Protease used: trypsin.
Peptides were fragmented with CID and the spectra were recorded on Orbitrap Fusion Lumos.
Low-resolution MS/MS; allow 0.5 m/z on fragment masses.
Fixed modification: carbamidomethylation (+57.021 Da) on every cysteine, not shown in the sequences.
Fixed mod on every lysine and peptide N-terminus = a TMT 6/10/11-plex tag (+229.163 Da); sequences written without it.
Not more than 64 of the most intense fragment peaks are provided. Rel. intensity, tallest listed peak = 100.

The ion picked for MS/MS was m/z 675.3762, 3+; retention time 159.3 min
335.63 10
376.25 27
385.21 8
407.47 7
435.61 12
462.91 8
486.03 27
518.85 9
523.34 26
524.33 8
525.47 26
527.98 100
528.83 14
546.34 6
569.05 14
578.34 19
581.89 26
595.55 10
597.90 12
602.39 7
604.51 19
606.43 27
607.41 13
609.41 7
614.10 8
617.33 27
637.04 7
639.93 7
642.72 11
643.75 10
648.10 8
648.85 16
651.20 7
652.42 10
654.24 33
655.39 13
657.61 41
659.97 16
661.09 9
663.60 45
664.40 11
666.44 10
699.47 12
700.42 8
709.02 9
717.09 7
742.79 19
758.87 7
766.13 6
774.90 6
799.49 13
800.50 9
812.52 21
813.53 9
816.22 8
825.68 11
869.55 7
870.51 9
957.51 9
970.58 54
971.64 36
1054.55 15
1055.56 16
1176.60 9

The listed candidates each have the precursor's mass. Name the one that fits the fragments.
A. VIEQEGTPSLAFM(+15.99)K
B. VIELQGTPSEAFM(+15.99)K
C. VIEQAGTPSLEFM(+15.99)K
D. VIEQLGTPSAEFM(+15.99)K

Best fit: D

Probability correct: 0.99
Fragment matches:
527.98,y7^2+
970.58,b7
663.60,y10^2+
971.64,b7 isotope
486.03,b7^2+
376.25,y1
523.34,y2
525.47,b8-H2O^2+
812.52,b5
604.51,b10-H2O^2+
1054.55,y7
799.49,y4
699.47,b4
652.42,y3-H2O
813.53,b5 isotope
870.51,y5
957.51,y6
524.33,y2 isotope
869.55,b6